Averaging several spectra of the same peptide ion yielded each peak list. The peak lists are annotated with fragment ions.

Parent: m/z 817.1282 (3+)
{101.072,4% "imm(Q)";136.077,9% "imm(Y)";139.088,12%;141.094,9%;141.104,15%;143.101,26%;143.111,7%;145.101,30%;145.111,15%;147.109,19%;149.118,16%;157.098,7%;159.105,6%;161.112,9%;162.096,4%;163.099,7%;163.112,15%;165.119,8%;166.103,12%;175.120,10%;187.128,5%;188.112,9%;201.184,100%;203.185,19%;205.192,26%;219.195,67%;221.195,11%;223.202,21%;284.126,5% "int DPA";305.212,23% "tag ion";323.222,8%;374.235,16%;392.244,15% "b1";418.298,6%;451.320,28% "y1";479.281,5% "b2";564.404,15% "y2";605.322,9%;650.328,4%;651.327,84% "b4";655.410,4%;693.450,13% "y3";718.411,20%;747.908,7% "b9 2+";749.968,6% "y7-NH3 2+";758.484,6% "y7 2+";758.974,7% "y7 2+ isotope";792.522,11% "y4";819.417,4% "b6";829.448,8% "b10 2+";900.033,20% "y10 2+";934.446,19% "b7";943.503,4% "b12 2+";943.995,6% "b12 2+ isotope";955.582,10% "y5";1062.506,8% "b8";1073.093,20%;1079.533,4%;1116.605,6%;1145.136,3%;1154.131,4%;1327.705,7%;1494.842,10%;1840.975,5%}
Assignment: (itraq8)-SSGDPADQK(itraq8)YVELK(itraq8)
Chance of being right: 0.99
Formula: C87[13C]21H177N26[15N]3O34
Calculated mass: 2448.3628 Da
Intensity explained: 34%
Protein: Protein ElaB (elaB, P0AEH5)
Protein's organism: Escherichia coli
Stretches of unproven order: G3-D4, P5-A6

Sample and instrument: The material is from Escherichia coli. Fragmented by HCD.